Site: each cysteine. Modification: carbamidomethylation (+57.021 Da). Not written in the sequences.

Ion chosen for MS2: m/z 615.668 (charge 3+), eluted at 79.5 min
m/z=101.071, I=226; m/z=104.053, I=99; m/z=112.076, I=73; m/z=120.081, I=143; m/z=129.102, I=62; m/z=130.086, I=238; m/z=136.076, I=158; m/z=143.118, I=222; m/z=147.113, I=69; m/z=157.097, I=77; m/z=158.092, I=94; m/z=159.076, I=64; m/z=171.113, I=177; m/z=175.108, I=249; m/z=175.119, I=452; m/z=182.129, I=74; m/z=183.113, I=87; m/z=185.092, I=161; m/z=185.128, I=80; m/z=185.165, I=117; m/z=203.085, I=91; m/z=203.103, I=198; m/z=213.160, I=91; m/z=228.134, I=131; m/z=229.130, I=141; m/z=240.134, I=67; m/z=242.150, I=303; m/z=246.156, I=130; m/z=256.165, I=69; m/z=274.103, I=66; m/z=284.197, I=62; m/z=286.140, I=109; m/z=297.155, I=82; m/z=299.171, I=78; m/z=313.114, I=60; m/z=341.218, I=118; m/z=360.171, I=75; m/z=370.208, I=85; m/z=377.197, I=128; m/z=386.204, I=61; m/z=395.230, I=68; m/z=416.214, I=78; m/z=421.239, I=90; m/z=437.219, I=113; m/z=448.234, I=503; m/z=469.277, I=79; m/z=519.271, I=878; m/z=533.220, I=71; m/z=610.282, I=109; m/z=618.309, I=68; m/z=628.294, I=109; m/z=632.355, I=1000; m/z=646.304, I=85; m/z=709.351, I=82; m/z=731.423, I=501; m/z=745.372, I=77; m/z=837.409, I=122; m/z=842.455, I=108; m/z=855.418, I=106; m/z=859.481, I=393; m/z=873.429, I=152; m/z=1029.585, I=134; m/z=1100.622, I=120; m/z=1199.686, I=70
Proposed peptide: TTTGDGIVAGLQVLAAMAR (confidence 0.99)
Modified residues: none
Calculated mass: 1843.9826 Da
Share of listed intensity explained: 80%
Backbone bonds with an ion: 14 of 18
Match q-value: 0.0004
Measured neutral mass: 1843.982 Da
Ion assignments: {"632.355": "y6", "519.271": "y5", "448.234": "y4", "731.423": "y7", "175.119": "y1", "859.481": "y8", "242.150": "int(LQ)", "175.108": "a2", "101.071": "imm(Q)", "143.118": "int(GI-CO)", "203.103": "b2", "171.113": "int(GI)", "185.092": "b2-H2O", "873.429": "b10", "229.130": "y2-NH3", "1029.585": "y10", "228.134": "int(QV)", "246.156": "y2", "377.197": "y3", "1100.622": "y11", "341.218": "int(LQV)", "185.165": "int(IV-CO)", "628.294": "b7-H2O", "286.140": "b3-H2O", "842.455": "y8-NH3", "855.418": "b10-H2O", "104.053": "imm(M)", "158.092": "y1-NH3", "213.160": "int(IV)", "203.085": "int(AM)", "370.208": "int(AGLQ)", "646.304": "b7", "185.128": "int(LA)", "299.171": "int(GLQ)", "745.372": "b8", "360.171": "y3-NH3", "533.220": "b6", "1199.686": "y12", "256.165": "int(LAA)", "618.309": "a7", "274.103": "int(TGD)", "159.076": "int(TG)", "284.197": "int(IVA)"}

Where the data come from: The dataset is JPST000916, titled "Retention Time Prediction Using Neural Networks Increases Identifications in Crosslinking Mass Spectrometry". The sample derives from Escherichia coli. Conditions of this sample: strain: K-12 BW25113; material: cell lysate (soluble high molecular weight proteome); treatment: crosslinked with disuccinimidyl suberate; extract: SEC fractions pooled, SCX and hSAX fractionation; fraction: SCX 18, hSAX 10. The protein sample was treated with trypsin for digestion. Data acquired on Q Exactive.